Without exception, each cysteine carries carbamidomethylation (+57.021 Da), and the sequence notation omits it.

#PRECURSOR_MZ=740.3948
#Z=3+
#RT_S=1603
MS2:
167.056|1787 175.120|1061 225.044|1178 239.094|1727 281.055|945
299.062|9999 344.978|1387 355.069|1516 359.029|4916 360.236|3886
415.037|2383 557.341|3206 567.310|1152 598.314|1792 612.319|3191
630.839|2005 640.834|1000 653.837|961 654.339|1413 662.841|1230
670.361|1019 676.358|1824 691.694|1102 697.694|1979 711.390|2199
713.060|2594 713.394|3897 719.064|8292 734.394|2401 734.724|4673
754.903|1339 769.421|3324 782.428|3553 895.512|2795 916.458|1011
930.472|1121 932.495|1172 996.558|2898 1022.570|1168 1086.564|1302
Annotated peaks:
* 360.236 = y3
* 557.341 = b5
* 567.310 = y10²⁺
* 612.319 = y5
* 653.837 = b12-H2O²⁺
* 654.339 = b12-H2O²⁺+i
* 662.841 = b12²⁺
* 711.390 = y6
* 719.064 = p-CH4SO³⁺
* 734.394 = p-H2O³⁺
* 734.724 = p-NH3³⁺
* 754.903 = b14²⁺
* 769.421 = b7
* 782.428 = y7
* 895.512 = y8
* 916.458 = b8
* 930.472 = b17²⁺
* 996.558 = y9
* 1022.570 = b10-CH4SO
* 1086.564 = b10
Leading candidate: RSTVIPDM[Oxidation]LGHTIAVHDGRK
Confidence: 99%
Chemical formula: C94H159N31O29S
Cleavages seen: 10 of 19
From protein: Small ribosomal subunit protein uS19 (rpsS, Q0RRR7)
Measured neutral mass: 2218.163 Da

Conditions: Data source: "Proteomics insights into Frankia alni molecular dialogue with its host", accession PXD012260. The sample was taken from Frankia alni ACN14a. Conditions of this sample: strain: ACN14a. The sample was digested using trypsin. Spectra from Q Exactive.